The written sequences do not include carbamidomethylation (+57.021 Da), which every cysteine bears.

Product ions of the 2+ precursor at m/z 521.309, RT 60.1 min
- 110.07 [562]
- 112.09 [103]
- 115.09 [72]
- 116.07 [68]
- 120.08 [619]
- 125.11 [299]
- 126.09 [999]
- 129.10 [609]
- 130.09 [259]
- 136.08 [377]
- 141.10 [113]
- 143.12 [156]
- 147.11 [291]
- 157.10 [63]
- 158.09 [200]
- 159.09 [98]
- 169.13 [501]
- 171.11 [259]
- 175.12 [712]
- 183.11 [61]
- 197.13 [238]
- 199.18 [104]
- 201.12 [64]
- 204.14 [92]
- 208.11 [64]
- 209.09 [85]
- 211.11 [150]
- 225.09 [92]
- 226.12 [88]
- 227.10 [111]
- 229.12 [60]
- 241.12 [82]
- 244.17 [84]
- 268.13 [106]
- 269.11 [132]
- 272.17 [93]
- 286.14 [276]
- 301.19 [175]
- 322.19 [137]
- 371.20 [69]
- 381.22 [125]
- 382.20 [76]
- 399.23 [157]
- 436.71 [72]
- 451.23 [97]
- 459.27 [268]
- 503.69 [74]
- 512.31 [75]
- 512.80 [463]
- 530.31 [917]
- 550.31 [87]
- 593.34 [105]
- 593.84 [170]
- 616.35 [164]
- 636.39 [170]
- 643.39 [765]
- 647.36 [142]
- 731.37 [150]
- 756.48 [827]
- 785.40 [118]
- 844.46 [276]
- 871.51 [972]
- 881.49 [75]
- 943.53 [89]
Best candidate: [Acetyl]-KDLLAANVR (confidence 0.90)
Explained intensity: 45%; Measured neutral mass: 1040.603 Da
Explained peaks:
112.09	immonium R-NH3
143.12	a1
158.09	y1-NH3
171.11	b1
175.12	y1
201.12	internal DL-CO
229.12	internal DL
268.13	b2-H2O
269.11	b2-NH3
286.14	b2
371.20	y3-NH3
381.22	b3-H2O
382.20	b3-NH3
399.23	b3
459.27	y4
512.31	b4
512.80	p-NH3++
530.31	y5
643.39	y6
756.48	y7
871.51	y8

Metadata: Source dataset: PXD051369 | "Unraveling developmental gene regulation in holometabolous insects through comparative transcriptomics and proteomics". The sample was prepared from Bombyx mori. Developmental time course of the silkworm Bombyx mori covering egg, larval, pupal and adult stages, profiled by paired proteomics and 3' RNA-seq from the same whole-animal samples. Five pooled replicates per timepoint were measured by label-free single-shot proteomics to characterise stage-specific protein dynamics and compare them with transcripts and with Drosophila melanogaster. Recorded for this sample: material: whole animal; time: egg, freshly laid (white); stage: egg. The protease used was trypsin. MS2 spectra: HCD, acquired on Orbitrap Exploris 480.